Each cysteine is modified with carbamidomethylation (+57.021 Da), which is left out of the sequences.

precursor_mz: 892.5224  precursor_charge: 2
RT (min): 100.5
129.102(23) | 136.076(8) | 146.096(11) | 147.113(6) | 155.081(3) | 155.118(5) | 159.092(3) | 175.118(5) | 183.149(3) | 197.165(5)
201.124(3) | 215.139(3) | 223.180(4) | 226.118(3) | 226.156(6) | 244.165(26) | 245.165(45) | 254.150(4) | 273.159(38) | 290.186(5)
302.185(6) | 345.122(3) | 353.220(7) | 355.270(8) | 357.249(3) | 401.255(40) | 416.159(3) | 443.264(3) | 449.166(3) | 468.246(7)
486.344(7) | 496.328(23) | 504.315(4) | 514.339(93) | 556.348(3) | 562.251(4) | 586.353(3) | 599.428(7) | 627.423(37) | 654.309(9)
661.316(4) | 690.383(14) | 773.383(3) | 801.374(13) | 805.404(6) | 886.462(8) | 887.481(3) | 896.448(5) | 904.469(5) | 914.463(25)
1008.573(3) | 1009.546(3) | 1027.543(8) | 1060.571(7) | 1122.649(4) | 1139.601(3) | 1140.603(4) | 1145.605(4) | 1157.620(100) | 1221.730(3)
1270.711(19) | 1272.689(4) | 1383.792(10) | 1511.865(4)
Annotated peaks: y1 = 147.113; y2 = 244.165; y3 = 357.249; y4 = 504.315; y6 = 690.383; y7 = 805.404; y8 = 904.469; y10 = 1060.571; y11 = 1157.620; y12 = 1270.711; y13 = 1383.792; b2 = 273.159; b3 = 401.255; b4 = 514.339; b5 = 627.423; y1-H2O = 129.102; y2-H2O = 226.156; y8-H2O = 886.462; y11-H2O = 1139.601; y11-NH3 = 1140.603; b4-H2O = 496.328; a2 = 245.165; a4 = 486.344; a5 = 599.428; int. PG = 155.081; int. PGV = 254.150; int. PGVV = 353.220; int. KII = 355.270; int. DGEF = 449.166; int. PGVVD = 468.246
Sequences that fit:
  [Delta:H(2)C(2)]-VFKIIPGVVDGEFLPK - probable, 90%
PTMs: an acetaldehyde adduct on the N-terminus | Precursor error: +1.0 ppm | Cleavages seen: 12 of 15 | Taxon: Mus musculus | Neutral mass: 1783.030 Da | Order taken from the database: V1-F2, G7-V8, G11-E12

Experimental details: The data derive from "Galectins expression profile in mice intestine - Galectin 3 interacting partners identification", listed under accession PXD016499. This one is from Mus musculus. Experimental condition: strain: C57BL/6; material: jejunum enterocytes. Digestion enzyme: trypsin. Fragmentation mode: HCD.